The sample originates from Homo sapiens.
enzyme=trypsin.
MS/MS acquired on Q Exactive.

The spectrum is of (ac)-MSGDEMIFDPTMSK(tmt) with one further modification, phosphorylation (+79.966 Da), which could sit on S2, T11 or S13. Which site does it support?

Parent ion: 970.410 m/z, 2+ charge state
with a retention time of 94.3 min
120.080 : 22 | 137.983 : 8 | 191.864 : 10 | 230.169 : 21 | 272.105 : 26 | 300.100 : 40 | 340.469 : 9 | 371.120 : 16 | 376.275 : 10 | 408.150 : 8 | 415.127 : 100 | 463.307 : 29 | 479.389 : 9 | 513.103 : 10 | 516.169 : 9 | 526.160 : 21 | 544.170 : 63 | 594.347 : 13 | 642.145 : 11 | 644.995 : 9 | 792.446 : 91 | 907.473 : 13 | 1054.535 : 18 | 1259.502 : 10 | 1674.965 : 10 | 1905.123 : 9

The peptide is (ac)-MS(ph)GDEMIFDPTMSK(tmt); the site is S2. Localization to S2 is in line with y5 at 792.446, y6 at 907.473 and y7 at 1054.535; localization to T11 is not. The fragment evidence, y2 at 463.307, y5 at 792.446 and y7 at 1054.535, agrees with S2 but not with S13.

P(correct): 0.99
Fragment assignments:
120.080 → F immonium
230.169 → cleaved tag
300.100 → b3-H3PO4
376.275 → y1
415.127 → b4-H3PO4
463.307 → y2
513.103 → b4
544.170 → b5-H3PO4
594.347 → y3
642.145 → b5
792.446 → y5
907.473 → y6
1054.535 → y7